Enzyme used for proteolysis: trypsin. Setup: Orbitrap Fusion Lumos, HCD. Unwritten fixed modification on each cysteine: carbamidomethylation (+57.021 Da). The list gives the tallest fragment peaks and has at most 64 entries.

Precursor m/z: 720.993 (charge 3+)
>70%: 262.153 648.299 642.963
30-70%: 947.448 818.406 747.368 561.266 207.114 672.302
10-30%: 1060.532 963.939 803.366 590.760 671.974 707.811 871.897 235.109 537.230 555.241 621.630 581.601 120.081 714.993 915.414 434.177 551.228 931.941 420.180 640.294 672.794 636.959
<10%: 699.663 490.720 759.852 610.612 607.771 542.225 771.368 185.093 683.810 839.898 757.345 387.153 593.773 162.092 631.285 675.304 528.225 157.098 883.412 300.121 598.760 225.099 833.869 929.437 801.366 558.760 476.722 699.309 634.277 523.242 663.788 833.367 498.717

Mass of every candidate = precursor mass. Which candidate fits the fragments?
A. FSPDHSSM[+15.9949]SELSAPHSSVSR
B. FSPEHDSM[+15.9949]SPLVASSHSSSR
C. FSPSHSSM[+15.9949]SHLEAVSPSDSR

The answer is C. How many b and y ions does each candidate match? 4 for A, 6 for B and 17 for C.

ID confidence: almost certain
Interpreted peaks: 262.15 -> y2, 561.27 -> y5, 648.30 -> y6, 747.37 -> y7, 818.41 -> y8, 947.45 -> y9, 1060.53 -> y10, 759.85 -> y14^2+, 803.37 -> y15^2+, 871.90 -> y16^2+, 915.41 -> y17^2+, 610.61 -> y17^3+, 963.94 -> y18^2+, 642.96 -> y18^3+, 671.97 -> y19^3+, 235.11 -> b2, 551.23 -> b10^2+, 607.77 -> b11^2+, 707.81 -> b13^2+, 757.35 -> b14^2+, 929.44 -> y9-18, 771.37 -> y15-64^2+, 839.90 -> y16-64^2+, 883.41 -> y17-64^2+, 931.94 -> y18-64^2+, 542.23 -> b10-18^2+, 598.76 -> b11-18^2+, 207.11 -> a2, 699.66 -> p-64^3+, 714.99 -> p-18^3+, 157.10 -> int SP-28, 185.09 -> int SP, 225.10 -> int SH, 300.12 -> int PSD, 387.15 -> int SPSD, 120.08 -> imm. F